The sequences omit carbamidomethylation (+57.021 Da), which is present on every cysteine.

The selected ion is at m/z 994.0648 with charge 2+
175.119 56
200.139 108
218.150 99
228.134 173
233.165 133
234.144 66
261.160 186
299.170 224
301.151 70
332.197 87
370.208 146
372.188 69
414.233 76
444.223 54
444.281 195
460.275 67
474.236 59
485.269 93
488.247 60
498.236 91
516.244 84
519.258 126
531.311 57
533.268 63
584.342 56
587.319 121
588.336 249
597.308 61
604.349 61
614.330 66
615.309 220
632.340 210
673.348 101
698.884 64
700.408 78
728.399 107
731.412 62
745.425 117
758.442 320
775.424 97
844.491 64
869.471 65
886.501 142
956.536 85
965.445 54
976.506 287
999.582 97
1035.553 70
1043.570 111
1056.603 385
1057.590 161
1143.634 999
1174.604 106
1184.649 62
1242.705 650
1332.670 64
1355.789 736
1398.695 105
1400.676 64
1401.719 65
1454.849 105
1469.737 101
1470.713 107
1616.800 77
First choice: LFASNVLVSGLQGLGAEIAK (prob. 0.99)
Modifications: none
Elemental formula: C90H151N23O27
Calculated mass: 1986.1150 Da
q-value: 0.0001
Fragment matches:
175.119 56 ?
200.139 108 y2-H2O
218.150 99 y2
228.134 173 internal GLG
233.165 133 a2
234.144 66 ?
261.160 186 b2
299.170 224 internal GLQ
301.151 70 internal SNV
332.197 87 b3
370.208 146 ?
372.188 69 internal ASNV
414.233 76 internal SNVL
444.223 54 ?
444.281 195 ?
460.275 67 y4
474.236 59 ?
485.269 93 ?
488.247 60 ?
498.236 91 ?
516.244 84 b5-NH3
519.258 126 ?
531.311 57 y5
533.268 63 b5
584.342 56 ?
587.319 121 ?
588.336 249 y6
597.308 61 ?
604.349 61 ?
614.330 66 b6-H2O
615.309 220 b6-NH3
632.340 210 b6
673.348 101 ?
698.884 64 ?
700.408 78 ?
728.399 107 b7-NH3
731.412 62 ?
745.425 117 b7
758.442 320 y8
775.424 97 ?
844.491 64 b8
869.471 65 y9-NH3
886.501 142 y9
956.536 85 ?
965.445 54 ?
976.506 287 ?
999.582 97 y10
1035.553 70 ?
1043.570 111 ?
1056.603 385 y11
1057.590 161 ?
1143.634 999 y12
1174.604 106 ?
1184.649 62 ?
1242.705 650 y13
1332.670 64 ?
1355.789 736 y14
1398.695 105 ?
1400.676 64 ?
1401.719 65 ?
1454.849 105 y15
1469.737 101 ?
1470.713 107 ?
1616.800 77 ?

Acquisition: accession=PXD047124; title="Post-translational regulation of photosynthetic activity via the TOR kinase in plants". The sample was taken from Nicotiana benthamiana. The sample: material: leaf; treatment: biotin labelling; extract: streptavidin enrichment of biotinylated proteins. The digesting enzyme was trypsin. Spectra from Q Exactive, fragmentation method HCD.